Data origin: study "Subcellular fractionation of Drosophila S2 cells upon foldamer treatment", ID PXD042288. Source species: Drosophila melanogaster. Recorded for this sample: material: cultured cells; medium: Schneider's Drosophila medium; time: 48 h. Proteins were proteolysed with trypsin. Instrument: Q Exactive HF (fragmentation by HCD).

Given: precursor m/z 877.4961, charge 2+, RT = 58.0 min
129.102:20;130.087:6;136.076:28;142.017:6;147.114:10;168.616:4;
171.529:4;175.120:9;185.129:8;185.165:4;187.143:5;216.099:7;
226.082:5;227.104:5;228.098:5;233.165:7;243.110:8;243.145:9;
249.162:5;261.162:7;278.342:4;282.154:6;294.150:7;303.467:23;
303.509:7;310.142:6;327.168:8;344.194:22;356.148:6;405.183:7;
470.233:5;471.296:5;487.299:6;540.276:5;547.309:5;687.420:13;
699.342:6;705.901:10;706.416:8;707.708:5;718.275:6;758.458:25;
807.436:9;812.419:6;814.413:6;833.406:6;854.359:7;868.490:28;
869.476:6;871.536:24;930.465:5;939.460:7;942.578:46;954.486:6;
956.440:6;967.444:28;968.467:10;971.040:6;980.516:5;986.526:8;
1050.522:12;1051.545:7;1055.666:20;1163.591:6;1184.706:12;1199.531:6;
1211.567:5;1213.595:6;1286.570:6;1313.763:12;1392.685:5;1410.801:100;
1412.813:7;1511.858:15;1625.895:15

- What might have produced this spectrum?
  KNTPEEIALATVQALR (very strong)

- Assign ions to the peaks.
  1410.801  y13
942.578  y9
868.490  prec-H2O++
758.458  y7
871.536  y8
344.194  b3
1055.666  y10
1511.858  y14
1625.895  y15
687.420  y6
1184.706  y11
1313.763  y12
705.901  y13++
175.120  y1
243.145  b2
327.168  b3-NH3
185.129  internal IA
216.099  internal NT
812.419  b7
487.299  y4
699.342  b6
356.148  internal PEE
227.104  internal PE

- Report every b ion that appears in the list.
  b2, b3, b6 and b7.

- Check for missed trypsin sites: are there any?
  1 left uncut: after K1.